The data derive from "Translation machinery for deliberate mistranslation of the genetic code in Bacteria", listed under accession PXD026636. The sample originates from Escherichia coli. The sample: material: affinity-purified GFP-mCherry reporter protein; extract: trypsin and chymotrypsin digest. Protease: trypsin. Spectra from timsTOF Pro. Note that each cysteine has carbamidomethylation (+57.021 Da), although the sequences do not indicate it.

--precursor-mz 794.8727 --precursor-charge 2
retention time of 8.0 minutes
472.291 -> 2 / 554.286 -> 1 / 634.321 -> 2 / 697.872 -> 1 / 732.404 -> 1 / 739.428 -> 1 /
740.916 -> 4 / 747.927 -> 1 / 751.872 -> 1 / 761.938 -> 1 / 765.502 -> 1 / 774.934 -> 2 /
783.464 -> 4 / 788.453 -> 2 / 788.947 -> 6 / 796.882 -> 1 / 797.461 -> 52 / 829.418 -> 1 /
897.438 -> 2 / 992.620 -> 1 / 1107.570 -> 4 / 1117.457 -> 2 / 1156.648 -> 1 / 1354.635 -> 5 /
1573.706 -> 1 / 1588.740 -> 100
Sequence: SFSCPLCHQPLSR (90%)
Chemical formula: C67H105N21O20S2
Monoisotopic mass: 1587.7286 Da
Mass error: +1.4 ppm
Intensity explained: 57%
Backbone bonds with an ion: 4 of 12
Protein match: 23S rRNA (guanine(745)-N(1))-methyltransferase (rlmA, P36999)
Residues: 2-14
Species: Escherichia coli
Ion assignments: 1588.740: precursor, 1354.635: y11, 1107.570: y9, 1117.457: b9, 472.291: y4, 897.438: y7, 554.286: y9++